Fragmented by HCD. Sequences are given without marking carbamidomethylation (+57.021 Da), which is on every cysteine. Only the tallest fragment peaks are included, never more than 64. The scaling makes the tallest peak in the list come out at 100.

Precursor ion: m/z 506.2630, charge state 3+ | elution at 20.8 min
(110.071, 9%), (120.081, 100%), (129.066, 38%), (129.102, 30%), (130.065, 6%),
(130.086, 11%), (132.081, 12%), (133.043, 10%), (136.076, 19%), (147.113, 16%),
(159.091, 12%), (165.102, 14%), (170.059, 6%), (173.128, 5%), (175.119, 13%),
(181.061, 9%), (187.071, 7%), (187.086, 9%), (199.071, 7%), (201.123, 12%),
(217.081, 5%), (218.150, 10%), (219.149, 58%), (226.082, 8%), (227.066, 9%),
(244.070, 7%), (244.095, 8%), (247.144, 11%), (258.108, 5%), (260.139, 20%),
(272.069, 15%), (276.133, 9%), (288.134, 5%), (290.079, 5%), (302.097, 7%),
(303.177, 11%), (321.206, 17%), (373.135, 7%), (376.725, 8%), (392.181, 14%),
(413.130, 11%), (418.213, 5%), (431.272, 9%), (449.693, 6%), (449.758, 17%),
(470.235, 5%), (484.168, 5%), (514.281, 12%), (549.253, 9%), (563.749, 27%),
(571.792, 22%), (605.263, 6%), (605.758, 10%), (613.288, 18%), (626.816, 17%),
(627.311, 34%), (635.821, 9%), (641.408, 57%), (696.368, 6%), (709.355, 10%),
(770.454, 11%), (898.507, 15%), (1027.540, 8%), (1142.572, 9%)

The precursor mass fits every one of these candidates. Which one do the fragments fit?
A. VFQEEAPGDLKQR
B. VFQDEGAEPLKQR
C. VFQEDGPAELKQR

VFQDEGAEPLKQR (B).

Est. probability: 99%
Ion assignments: 175.12 y1, 303.18 y2, 431.27 y3, 641.41 y5, 321.21 y5²⁺, 770.45 y6, 898.51 y8, 449.76 y8²⁺, 514.28 y9²⁺, 1142.57 y10, 571.79 y10²⁺, 635.82 y11²⁺, 709.36 y12²⁺, 247.14 b2, 376.73 y6-H2O²⁺, 626.82 y11-H2O²⁺, 627.31 y11-NH3²⁺, 219.15 a2, 129.07 int GA, 187.07 int EG, 258.11 int EGA, 276.13 int FQ, 302.10 int DEG, 373.14 int QDE, 120.08 Imm-F